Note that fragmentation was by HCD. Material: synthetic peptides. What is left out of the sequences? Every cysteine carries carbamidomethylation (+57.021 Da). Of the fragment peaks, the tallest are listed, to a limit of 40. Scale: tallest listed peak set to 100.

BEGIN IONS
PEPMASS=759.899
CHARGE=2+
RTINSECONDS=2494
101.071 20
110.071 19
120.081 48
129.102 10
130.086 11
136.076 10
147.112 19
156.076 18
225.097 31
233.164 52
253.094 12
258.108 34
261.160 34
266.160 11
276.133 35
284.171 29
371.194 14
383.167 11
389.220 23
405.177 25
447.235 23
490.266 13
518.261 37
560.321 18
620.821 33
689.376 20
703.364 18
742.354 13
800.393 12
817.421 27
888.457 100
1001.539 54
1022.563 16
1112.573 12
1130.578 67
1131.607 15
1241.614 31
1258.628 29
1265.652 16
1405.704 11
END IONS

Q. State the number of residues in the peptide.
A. A total of 12 residues.

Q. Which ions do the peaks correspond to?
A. 101.071 immonium Q, 110.071 immonium H, 120.081 immonium F, 129.102 y1-H2O, 130.086 y1-NH3, 136.076 immonium Y, 147.112 y1, 233.164 a2, 258.108 int. QE, 261.160 b2, 266.160 y2-H2O, 276.133 int. FQ, 284.171 y2, 371.194 int. QEI, 389.220 b3, 405.177 int. FQE, 447.235 y3, 490.266 a4, 518.261 b4, 560.321 y4, 620.821 y10-H2O 2+, 703.364 y11 2+, 800.393 y6-NH3, 817.421 y6, 888.457 y7, 1001.539 y8, 1112.573 y9-H2O, 1130.578 y9, 1241.614 y10-NH3, 1258.628 y10, 1405.704 y11

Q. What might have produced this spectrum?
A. IFQEIAQELYHK
Assignment confidence: almost certain, 99%

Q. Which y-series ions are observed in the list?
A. y1, y2, y3, y4, y6, y7, y8, y9, y10 and y11.

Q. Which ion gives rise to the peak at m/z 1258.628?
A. The identity of the m/z 1258.628 peak is y10: the last 10 residues (QEIAQELYHK), charge 1+.

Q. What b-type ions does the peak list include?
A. b2, b3 and b4.

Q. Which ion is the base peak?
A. The m/z 888.457 peak is y7, meaning the last 7 residues (AQELYHK), charge 1+.